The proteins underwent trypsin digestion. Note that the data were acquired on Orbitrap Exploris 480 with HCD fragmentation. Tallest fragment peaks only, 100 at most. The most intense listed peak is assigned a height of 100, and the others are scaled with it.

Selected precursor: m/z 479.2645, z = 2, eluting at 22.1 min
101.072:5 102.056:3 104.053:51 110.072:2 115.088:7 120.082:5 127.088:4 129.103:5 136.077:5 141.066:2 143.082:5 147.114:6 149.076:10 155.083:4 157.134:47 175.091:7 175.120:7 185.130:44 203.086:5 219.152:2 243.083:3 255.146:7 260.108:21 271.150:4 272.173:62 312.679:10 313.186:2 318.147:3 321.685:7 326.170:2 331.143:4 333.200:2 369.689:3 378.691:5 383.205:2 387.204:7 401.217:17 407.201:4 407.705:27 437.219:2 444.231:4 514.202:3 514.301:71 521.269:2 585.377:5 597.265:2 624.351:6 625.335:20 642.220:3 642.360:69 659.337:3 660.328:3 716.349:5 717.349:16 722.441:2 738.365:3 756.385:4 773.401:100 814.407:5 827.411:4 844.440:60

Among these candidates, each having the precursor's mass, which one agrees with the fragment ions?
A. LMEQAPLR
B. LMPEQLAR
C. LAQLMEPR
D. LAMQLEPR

Which one? D, LAMQLEPR. b and y ions matched to peaks: 2 for A, 2 for B, 8 for C and 11 for D.

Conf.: 99%
Peak labels: y1 (175.120), y2 (272.173), y3 (401.217), y4 (514.301), y5 (642.360), y5^2+ (321.685), y6 (773.401), y6^2+ (387.204), y7 (844.440), b2 (185.130), b4 (444.231), y2-17 (255.146), y3-18 (383.205), y5-18 (624.351), y5-17 (625.335), y5-18^2+ (312.679), y6-17^2+ (378.691), y7-17 (827.411), a2 (157.134), internal AM-28 (175.091), internal AM (203.086), internal MQ (260.108), internal AMQ (331.143), Imm-Q (101.072), Imm-E (102.056), Imm-M (104.053)